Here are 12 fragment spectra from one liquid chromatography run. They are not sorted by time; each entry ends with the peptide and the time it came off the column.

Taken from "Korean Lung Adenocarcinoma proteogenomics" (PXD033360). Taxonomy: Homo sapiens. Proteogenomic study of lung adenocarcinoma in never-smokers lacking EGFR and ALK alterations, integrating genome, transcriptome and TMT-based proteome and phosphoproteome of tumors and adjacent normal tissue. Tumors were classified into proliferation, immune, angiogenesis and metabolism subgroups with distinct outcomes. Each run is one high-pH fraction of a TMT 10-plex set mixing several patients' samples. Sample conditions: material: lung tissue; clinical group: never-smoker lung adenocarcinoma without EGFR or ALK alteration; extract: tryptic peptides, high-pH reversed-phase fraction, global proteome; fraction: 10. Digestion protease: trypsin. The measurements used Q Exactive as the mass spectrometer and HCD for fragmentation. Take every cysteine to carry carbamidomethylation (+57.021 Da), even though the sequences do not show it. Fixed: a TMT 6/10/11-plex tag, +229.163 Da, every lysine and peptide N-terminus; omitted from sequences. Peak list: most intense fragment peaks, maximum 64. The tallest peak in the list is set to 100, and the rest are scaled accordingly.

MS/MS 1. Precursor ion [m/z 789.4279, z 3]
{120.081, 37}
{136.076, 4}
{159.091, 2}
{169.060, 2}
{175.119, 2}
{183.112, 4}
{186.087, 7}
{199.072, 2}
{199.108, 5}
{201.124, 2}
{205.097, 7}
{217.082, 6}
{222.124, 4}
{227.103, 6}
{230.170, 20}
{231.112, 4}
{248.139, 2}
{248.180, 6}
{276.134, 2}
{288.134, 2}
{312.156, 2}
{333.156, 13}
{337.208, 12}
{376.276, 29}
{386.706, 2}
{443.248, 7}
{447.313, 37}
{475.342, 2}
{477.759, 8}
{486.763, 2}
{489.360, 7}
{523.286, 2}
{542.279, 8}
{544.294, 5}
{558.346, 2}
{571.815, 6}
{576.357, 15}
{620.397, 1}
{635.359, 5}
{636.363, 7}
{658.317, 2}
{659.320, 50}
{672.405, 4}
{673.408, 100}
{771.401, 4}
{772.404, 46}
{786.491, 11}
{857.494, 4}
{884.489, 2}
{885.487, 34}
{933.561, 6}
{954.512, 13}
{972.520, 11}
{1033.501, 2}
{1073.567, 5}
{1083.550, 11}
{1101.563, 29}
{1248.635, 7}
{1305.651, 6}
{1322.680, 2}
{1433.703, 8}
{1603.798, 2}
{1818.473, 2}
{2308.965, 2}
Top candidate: GQEDLLSEFGQFLPEAK - confident, 99%
Identified fragments: 376.276 (y1+), 447.313 (y2+), 576.357 (y3+), 673.408 (y4+), 337.208 (y4++), 786.491 (y5+), 933.561 (y6+), 544.294 (b3+), 659.320 (b4+), 772.404 (b5+), 885.487 (b6+), 972.520 (b7+), 1101.563 (b8+), 1248.635 (b9+), 1305.651 (b10+), 1433.703 (b11+), 558.346 (y3-H2O+), 954.512 (b7-H2O+), 1083.550 (b8-H2O+), 857.494 (a6+), 1073.567 (a8+), 183.112 (int(LS-H2O)), 186.087 (int(GQ)), 199.072 (int(SE-H2O)), 199.108 (int(PE-CO)), 201.124 (int(LS)), 205.097 (int(FG)), 217.082 (int(SE)), 227.103 (int(PE)), 248.139 (int(QF-CO)), 276.134 (int(QF)), 333.156 (int(FGQ)), 443.248 (int(LLSE)), 120.081 (Imm-F), 230.170 (whole tag)
Recorded at 172.9 min

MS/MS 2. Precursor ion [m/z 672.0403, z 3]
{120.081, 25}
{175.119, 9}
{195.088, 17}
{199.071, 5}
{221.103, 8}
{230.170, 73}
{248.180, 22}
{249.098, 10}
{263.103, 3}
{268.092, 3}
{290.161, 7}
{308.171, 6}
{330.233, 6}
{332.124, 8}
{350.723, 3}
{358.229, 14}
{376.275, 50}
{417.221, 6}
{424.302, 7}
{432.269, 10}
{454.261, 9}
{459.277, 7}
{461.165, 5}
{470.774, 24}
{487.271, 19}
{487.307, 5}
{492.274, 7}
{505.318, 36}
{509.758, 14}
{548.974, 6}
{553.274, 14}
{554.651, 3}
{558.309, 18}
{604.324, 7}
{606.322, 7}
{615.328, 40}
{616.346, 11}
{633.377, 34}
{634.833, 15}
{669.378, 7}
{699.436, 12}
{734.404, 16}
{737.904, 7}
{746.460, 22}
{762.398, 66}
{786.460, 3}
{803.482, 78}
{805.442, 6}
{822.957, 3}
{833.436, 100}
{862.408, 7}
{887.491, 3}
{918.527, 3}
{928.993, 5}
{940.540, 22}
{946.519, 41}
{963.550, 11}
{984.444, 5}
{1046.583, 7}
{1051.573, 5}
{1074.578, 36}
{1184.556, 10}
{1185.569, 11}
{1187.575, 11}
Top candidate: QEAGFALQHGLQEK - confident, 99%
Identified fragments: 376.275 (y1+), 505.318 (y2+), 633.377 (y3+), 746.460 (y4+), 803.482 (y5+), 940.540 (y6+), 470.774 (y6++), 358.229 (b1+), 487.271 (b2+), 558.309 (b3+), 615.328 (b4+), 762.398 (b5+), 833.436 (b6+), 946.519 (b7+), 1074.578 (b8+), 606.322 (b9++), 634.833 (b10++), 487.307 (y2-H2O+), 616.346 (y3-NH3+), 786.460 (y5-NH3+), 1051.573 (y7-NH3+), 330.233 (a1+), 459.277 (a2+), 734.404 (a5+), 805.442 (a6+), 918.527 (a7+), 1046.583 (a8+), 195.088 (int(HG)), 308.171 (int(HGL)), 120.081 (Imm-F), 230.170 (whole tag)
Recorded at 119.0 min

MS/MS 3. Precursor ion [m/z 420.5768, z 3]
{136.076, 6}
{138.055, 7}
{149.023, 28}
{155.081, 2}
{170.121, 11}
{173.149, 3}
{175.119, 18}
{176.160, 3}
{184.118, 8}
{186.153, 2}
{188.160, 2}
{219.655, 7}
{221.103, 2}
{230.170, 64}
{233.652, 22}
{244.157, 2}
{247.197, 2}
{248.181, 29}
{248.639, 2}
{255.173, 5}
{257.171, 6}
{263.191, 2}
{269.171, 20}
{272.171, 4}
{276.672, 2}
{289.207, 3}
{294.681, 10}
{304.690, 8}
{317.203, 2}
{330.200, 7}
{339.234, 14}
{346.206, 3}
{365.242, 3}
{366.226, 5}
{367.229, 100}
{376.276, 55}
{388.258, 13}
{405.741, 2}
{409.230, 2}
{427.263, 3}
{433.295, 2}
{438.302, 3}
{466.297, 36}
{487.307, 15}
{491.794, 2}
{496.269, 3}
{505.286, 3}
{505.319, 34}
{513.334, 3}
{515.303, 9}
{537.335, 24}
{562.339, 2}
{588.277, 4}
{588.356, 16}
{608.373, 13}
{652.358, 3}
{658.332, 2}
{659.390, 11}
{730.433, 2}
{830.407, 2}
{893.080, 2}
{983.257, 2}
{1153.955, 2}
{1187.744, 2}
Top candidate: HVAAM[Oxidation]EK - confident, 99%
Identified fragments: 376.276 (y1+), 505.319 (y2+), 652.358 (y3+), 367.229 (b1+), 184.118 (b1++), 466.297 (b2+), 233.652 (b2++), 537.335 (b3+), 269.171 (b3++), 608.373 (b4+), 304.690 (b4++), 487.307 (y2-H2O+), 244.157 (y2-H2O++), 588.356 (y3-CH4SO+), 659.390 (y4-CH4SO+), 730.433 (y5-CH4SO+), 339.234 (a1+), 438.302 (a2+), 230.170 (whole tag)
Recorded at 65.8 min

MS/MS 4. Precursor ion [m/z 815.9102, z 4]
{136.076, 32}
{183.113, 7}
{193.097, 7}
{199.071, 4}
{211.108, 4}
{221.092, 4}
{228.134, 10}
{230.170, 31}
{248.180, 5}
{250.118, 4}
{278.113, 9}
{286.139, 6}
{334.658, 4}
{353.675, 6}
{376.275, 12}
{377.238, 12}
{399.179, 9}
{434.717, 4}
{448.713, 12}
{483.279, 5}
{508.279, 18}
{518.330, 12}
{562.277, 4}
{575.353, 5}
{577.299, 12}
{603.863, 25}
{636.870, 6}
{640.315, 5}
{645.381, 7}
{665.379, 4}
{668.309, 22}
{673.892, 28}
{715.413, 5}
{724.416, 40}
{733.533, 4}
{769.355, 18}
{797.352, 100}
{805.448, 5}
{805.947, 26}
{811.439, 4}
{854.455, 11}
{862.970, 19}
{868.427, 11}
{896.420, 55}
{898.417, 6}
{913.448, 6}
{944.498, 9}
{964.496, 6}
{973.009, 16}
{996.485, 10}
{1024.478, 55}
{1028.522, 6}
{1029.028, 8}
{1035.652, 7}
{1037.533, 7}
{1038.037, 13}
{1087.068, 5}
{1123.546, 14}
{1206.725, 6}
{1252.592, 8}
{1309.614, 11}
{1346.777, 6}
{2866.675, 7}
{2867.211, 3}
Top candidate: FMCEVQVEGYNYTGM[Oxidation]GNSTNKK - fairly confident, 90%
Identified fragments: 376.275 (y1+), 733.533 (y2+), 1035.652 (y5+), 518.330 (y5++), 575.353 (y6++), 1206.725 (y7+), 603.863 (y7++), 377.238 (b1+), 508.279 (b2+), 668.309 (b3+), 797.352 (b4+), 896.420 (b5+), 1024.478 (b6+), 1123.546 (b7+), 1252.592 (b8+), 1309.614 (b9+), 1346.777 (y9-CH4SO+), 640.315 (a3+), 769.355 (a4+), 868.427 (a5+), 996.485 (a6+), 193.097 (int(GY-CO)), 221.092 (int(GY)), 228.134 (int(VQ)), 250.118 (int(YN-CO)), 278.113 (int(YN)), 286.139 (int(VEG)), 136.076 (Imm-Y), 230.170 (whole tag)
Recorded at 128.1 min

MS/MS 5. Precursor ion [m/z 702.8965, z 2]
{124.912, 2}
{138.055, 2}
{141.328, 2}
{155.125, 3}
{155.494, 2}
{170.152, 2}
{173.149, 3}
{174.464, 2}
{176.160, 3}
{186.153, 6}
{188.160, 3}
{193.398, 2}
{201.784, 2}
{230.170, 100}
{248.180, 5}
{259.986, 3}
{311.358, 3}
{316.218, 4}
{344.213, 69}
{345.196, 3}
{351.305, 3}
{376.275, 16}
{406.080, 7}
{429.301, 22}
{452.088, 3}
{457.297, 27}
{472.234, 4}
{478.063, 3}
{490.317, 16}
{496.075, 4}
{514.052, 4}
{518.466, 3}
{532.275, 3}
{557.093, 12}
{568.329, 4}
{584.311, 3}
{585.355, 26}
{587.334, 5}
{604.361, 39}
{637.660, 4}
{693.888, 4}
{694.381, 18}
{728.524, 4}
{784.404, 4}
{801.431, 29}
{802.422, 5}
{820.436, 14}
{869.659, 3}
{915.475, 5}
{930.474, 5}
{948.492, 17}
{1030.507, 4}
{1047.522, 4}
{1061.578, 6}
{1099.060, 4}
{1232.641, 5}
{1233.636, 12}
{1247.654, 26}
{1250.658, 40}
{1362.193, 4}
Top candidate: NIQTDNNK - confident, 99%
Identified fragments: 376.275 (y1+), 490.317 (y2+), 604.361 (y3+), 820.436 (y5+), 948.492 (y6+), 1061.578 (y7+), 344.213 (b1+), 457.297 (b2+), 585.355 (b3+), 801.431 (b5+), 915.475 (b6+), 587.334 (y3-NH3+), 802.422 (y5-H2O+), 568.329 (b3-NH3+), 784.404 (b5-NH3+), 316.218 (a1+), 429.301 (a2+), 693.888 (prec-H2O++), 694.381 (prec-NH3++), 230.170 (whole tag)
Recorded at 82.3 min

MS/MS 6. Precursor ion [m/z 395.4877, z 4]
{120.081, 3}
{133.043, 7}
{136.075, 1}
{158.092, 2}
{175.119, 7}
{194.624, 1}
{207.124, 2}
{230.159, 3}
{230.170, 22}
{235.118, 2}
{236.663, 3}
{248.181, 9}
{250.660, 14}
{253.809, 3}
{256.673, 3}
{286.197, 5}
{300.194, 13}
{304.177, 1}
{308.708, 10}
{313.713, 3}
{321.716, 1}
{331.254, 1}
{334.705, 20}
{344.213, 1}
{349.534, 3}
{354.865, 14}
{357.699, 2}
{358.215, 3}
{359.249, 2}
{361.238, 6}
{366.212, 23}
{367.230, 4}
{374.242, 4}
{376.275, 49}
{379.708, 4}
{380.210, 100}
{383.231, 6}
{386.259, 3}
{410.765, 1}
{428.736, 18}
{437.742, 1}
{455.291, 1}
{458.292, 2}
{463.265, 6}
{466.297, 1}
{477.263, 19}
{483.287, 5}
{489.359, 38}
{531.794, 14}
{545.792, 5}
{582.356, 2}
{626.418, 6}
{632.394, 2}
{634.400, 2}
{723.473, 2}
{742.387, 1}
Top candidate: NRVCPPHLK - confident, 99%
Identified fragments: 376.275 (y1+), 489.359 (y2+), 626.418 (y3+), 313.713 (y3++), 723.473 (y4+), 410.765 (y5++), 344.213 (b1+), 250.660 (b2++), 300.194 (b3++), 380.210 (b4++), 428.736 (b5++), 477.263 (b6++), 545.792 (b7++), 359.249 (y1-NH3+), 483.287 (b2-NH3+), 582.356 (b3-NH3+), 742.387 (b4-NH3+), 207.124 (int(PH-CO)), 235.118 (int(PH)), 133.043 (Imm-C(cam)), 230.170 (whole tag)
Recorded at 84.1 min

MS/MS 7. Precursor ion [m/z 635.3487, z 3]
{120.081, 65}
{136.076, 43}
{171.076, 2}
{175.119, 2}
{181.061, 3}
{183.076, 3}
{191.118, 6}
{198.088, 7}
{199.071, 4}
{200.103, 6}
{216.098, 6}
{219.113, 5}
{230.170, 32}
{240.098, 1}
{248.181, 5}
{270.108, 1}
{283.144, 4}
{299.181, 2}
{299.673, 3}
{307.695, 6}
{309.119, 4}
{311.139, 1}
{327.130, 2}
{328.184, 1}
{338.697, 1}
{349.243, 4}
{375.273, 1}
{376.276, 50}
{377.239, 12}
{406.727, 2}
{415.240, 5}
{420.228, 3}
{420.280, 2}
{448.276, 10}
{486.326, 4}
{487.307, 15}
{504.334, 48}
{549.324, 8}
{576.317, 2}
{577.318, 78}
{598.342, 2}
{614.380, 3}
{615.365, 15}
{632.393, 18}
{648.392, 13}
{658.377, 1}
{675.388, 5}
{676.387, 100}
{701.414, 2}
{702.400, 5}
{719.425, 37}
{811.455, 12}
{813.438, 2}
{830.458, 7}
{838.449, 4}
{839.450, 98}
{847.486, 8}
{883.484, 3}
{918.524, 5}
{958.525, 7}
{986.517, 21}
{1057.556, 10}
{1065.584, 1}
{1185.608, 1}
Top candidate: FAEVYFAQSQQK - confident, 99%
Identified fragments: 376.276 (y1+), 504.334 (y2+), 632.393 (y3+), 719.425 (y4+), 847.486 (y5+), 918.524 (y6+), 1065.584 (y7+), 377.239 (b1+), 448.276 (b2+), 577.318 (b3+), 676.387 (b4+), 839.450 (b5+), 986.517 (b6+), 1057.556 (b7+), 1185.608 (b8+), 486.326 (y2-H2O+), 487.307 (y2-NH3+), 614.380 (y3-H2O+), 615.365 (y3-NH3+), 701.414 (y4-H2O+), 702.400 (y4-NH3+), 830.458 (y5-NH3+), 415.240 (y5-H2O++), 658.377 (b4-H2O+), 349.243 (a1+), 420.280 (a2+), 549.324 (a3+), 648.392 (a4+), 811.455 (a5+), 958.525 (a6+), 191.118 (int(FA-CO)), 198.088 (int(QS-H2O)), 200.103 (int(AQ)), 216.098 (int(QS)), 219.113 (int(FA)), 283.144 (int(YF-CO)), 311.139 (int(YF)), 120.081 (Imm-F), 136.076 (Imm-Y), 230.170 (whole tag)
Recorded at 147.2 min

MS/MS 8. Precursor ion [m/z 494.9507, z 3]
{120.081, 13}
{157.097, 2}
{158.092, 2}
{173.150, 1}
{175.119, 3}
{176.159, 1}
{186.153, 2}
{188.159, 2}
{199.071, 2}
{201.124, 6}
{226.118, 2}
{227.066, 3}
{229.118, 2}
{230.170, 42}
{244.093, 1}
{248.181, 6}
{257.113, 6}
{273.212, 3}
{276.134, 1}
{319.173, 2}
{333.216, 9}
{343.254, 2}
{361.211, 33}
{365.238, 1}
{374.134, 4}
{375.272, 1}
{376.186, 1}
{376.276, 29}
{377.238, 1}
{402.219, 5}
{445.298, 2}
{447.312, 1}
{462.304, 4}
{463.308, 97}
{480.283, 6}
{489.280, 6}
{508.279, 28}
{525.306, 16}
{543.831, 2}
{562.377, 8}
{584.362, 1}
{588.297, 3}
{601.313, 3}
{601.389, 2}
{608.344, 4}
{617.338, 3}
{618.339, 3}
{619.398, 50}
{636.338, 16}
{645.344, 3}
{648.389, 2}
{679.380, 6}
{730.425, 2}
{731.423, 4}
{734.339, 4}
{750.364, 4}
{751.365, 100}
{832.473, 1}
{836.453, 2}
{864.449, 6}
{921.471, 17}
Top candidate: MFQDIGVSK - confident, 99%
Identified fragments: 376.276 (y1+), 463.308 (y2+), 562.377 (y3+), 619.398 (y4+), 361.211 (b1+), 508.279 (b2+), 636.338 (b3+), 751.365 (b4+), 864.449 (b5+), 921.471 (b6+), 445.298 (y2-H2O+), 601.389 (y4-H2O+), 734.339 (b4-NH3+), 333.216 (a1+), 480.283 (a2+), 608.344 (a3+), 836.453 (a5+), 489.280 (prec-NH3+++), 157.097 (int(GV)), 201.124 (int(DI-CO)), 229.118 (int(DI)), 244.093 (int(QD)), 276.134 (int(FQ)), 120.081 (Imm-F), 230.170 (whole tag)
Recorded at 144.7 min

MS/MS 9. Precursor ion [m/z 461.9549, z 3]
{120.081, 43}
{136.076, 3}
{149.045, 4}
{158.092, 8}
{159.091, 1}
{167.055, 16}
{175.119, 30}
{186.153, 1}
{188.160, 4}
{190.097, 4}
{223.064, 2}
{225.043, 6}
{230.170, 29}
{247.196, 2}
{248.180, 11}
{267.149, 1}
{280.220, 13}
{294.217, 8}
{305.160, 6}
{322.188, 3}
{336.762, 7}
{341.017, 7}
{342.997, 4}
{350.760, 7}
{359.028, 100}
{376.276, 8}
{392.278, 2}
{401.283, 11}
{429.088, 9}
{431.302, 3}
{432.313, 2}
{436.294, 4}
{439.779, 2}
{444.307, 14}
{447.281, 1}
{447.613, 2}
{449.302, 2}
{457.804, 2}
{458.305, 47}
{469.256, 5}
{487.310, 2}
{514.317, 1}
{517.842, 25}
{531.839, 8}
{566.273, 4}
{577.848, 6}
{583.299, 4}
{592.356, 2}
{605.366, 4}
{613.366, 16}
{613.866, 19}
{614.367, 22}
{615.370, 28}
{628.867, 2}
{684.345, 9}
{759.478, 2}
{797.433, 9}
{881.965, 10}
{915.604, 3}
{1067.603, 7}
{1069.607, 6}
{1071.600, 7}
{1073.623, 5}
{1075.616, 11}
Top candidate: KITNFFR - confident, 99%
Identified fragments: 175.119 (y1+), 322.188 (y2+), 469.256 (y3+), 583.299 (y4+), 684.345 (y5+), 797.433 (y6+), 294.217 (b1++), 350.760 (b2++), 401.283 (b3++), 915.604 (b4+), 458.305 (b4++), 531.839 (b5++), 158.092 (y1-NH3+), 305.160 (y2-NH3+), 566.273 (y4-NH3+), 392.278 (b3-H2O++), 449.302 (b4-H2O++), 120.081 (Imm-F), 230.170 (whole tag)
Recorded at 126.1 min

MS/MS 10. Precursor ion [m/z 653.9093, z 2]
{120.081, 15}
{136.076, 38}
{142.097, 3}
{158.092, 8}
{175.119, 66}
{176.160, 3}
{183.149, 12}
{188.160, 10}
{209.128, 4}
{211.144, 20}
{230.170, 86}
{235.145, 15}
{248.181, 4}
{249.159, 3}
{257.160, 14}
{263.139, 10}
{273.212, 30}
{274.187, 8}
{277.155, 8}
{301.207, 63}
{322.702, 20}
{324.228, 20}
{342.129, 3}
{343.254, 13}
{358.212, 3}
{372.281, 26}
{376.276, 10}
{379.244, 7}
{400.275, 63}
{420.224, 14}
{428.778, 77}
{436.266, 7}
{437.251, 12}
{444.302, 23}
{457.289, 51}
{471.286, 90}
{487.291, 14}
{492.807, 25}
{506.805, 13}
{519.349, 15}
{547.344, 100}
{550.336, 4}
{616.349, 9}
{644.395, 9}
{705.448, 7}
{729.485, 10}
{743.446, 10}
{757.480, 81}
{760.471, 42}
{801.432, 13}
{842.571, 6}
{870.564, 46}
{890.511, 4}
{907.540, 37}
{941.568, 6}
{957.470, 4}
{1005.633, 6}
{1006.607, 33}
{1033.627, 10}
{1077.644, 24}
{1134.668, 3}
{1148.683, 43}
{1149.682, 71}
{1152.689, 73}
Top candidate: AVFPLLYVR - confident, 99%
Identified fragments: 175.119 (y1+), 274.187 (y2+), 437.251 (y3+), 550.336 (y4+), 760.471 (y6+), 907.540 (y7+), 1006.607 (y8+), 301.207 (b1+), 400.275 (b2+), 547.344 (b3+), 644.395 (b4+), 757.480 (b5+), 870.564 (b6+), 1033.627 (b7+), 158.092 (y1-NH3+), 257.160 (y2-NH3+), 420.224 (y3-NH3+), 743.446 (y6-NH3+), 890.511 (y7-NH3+), 273.212 (a1+), 372.281 (a2+), 519.349 (a3+), 729.485 (a5+), 842.571 (a6+), 1005.633 (a7+), 183.149 (int(PL-CO)), 211.144 (int(PL)), 235.145 (int(YV-CO)), 249.159 (int(LY-CO)), 263.139 (int(YV)), 277.155 (int(LY)), 324.228 (int(PLL)), 358.212 (int(FPL)), 487.291 (int(PLLY)), 120.081 (Imm-F), 136.076 (Imm-Y), 230.170 (whole tag)
Recorded at 164.6 min

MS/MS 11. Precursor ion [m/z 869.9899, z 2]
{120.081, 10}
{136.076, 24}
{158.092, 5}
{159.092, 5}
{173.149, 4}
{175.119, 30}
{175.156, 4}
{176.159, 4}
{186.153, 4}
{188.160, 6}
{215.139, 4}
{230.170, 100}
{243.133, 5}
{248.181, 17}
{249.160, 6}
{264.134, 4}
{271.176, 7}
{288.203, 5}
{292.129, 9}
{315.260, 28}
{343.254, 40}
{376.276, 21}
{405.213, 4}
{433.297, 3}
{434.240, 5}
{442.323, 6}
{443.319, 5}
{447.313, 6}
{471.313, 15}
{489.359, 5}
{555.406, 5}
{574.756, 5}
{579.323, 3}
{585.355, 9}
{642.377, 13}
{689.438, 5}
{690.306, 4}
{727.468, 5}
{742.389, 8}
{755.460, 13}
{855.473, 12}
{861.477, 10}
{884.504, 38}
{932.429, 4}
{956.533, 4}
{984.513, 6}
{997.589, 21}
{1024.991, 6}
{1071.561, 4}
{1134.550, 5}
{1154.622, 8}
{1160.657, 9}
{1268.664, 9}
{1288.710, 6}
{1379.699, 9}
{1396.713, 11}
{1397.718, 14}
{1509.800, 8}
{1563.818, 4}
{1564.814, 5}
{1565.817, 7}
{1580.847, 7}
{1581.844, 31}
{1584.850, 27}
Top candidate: LQNGLEIYQYLR - confident, 99%
Identified fragments: 175.119 (y1+), 288.203 (y2+), 579.323 (y4+), 742.389 (y5+), 855.473 (y6+), 984.513 (y7+), 1154.622 (y9+), 1268.664 (y10+), 1396.713 (y11+), 343.254 (b1+), 471.313 (b2+), 585.355 (b3+), 642.377 (b4+), 755.460 (b5+), 884.504 (b6+), 997.589 (b7+), 1160.657 (b8+), 1288.710 (b9+), 158.092 (y1-NH3+), 271.176 (y2-NH3+), 434.240 (y3-NH3+), 1379.699 (y11-NH3+), 315.260 (a1+), 443.319 (a2+), 727.468 (a5+), 861.477 (prec-NH3++), 215.139 (int(LE-CO)), 243.133 (int(LE)), 264.134 (int(YQ-CO)), 292.129 (int(YQ)), 405.213 (int(IYQ)), 136.076 (Imm-Y), 230.170 (whole tag), 1397.718 (y11+ M+1)
Recorded at 160.8 min

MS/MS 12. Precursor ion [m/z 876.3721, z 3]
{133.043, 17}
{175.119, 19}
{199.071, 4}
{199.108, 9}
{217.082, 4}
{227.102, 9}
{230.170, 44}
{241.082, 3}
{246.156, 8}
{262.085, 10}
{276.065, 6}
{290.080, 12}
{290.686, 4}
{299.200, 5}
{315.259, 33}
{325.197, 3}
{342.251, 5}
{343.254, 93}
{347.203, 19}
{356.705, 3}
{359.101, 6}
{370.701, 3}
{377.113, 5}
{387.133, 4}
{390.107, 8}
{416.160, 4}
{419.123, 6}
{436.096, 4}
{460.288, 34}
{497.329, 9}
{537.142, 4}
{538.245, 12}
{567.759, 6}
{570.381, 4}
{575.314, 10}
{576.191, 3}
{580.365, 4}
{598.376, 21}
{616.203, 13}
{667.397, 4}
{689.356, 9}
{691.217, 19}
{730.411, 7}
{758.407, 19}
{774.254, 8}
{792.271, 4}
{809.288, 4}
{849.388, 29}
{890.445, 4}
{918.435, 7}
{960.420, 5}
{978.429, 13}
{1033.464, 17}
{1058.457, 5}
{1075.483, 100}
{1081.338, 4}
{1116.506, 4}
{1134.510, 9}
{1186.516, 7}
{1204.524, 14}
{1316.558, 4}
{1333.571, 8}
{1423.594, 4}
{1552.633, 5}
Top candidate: IPGTCCDTCEEPECNDITAR - confident, 99%
Identified fragments: 175.119 (y1+), 246.156 (y2+), 347.203 (y3+), 460.288 (y4+), 575.314 (y5+), 689.356 (y6+), 849.388 (y7+), 978.429 (y8+), 1075.483 (y9+), 538.245 (y9++), 1204.524 (y10+), 1333.571 (y11+), 343.254 (b1+), 497.329 (b3+), 598.376 (b4+), 758.407 (b5+), 918.435 (b6+), 1033.464 (b7+), 1134.510 (b8+), 1423.594 (b10+), 1552.633 (b11+), 960.420 (y8-H2O+), 1058.457 (y9-NH3+), 1186.516 (y10-H2O+), 580.365 (b4-H2O+), 1116.506 (b8-H2O+), 315.259 (a1+), 570.381 (a4+), 730.411 (a5+), 890.445 (a6+), 199.071 (int(DT-H2O)), 199.108 (int(EP-CO)), 217.082 (int(DT)), 227.102 (int(EP)), 262.085 (int(TC)), 276.065 (int(CD)), 290.080 (int(CE)), 359.101 (int(CDT-H2O)), 377.113 (int(CDT)), 387.133 (int(PEC)), 390.107 (int(CND)), 416.160 (int(PGTC)), 419.123 (int(CEE)), 436.096 (int(CCD)), 537.142 (int(TCCD)), 576.191 (int(PGTCC)), 616.203 (int(PECND)), 691.217 (int(PGTCCD)), 133.043 (Imm-C(cam)), 230.170 (whole tag)
Recorded at 122.1 min